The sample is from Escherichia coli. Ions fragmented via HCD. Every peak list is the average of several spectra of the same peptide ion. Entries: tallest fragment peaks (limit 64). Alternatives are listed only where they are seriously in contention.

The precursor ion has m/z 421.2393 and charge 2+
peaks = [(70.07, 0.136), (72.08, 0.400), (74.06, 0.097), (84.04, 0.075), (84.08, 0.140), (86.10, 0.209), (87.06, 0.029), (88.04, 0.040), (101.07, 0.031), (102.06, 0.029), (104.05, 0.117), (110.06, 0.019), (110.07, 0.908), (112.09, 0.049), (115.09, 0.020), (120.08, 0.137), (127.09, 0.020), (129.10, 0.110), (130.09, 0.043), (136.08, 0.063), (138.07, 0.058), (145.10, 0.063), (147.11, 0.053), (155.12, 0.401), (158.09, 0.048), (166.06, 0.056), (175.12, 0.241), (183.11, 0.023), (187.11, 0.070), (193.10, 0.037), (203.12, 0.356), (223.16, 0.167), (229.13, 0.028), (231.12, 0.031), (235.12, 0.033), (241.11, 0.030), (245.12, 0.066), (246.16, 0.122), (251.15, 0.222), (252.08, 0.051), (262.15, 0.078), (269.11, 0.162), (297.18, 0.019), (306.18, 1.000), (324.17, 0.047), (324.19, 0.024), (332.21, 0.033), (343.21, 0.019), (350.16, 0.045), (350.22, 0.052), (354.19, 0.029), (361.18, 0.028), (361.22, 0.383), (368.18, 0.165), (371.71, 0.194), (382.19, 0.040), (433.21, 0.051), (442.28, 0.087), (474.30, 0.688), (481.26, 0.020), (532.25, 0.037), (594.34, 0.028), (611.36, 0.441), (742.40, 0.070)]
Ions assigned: 175.12 [y1]; 262.15 [y2]; 361.22 [y3]; 474.30 [y4]; 611.36 [y5]; 306.18 [y5++]; 742.40 [y6]; 371.71 [y6++]; 231.12 [b2]; 368.18 [b3]; 481.26 [b4]; 158.09 [y1-NH3]; 245.12 [y2-NH3]; 343.21 [y3-H2O]; 594.34 [y5-NH3]; 297.18 [y5-H2O++]; 350.16 [b3-H2O]; 203.12 [a2]; 187.11 [internal VS]; 223.16 [internal HL-CO]; 241.11 [internal MH-CO]; 251.15 [internal HL]; 269.11 [internal MH]; 350.22 [internal HLV]; 382.19 [internal MHL]; 72.08 [V immonium]; 86.10 [L/I immonium]; 104.05 [M immonium]; 110.07 [H immonium]; 112.09 [R-NH3 immonium]
Leading candidate: VMHLVSR
How sure: confident
Chemical formula: C36H64N12O9S; Cleavages seen: 6 of 6; Species: Escherichia coli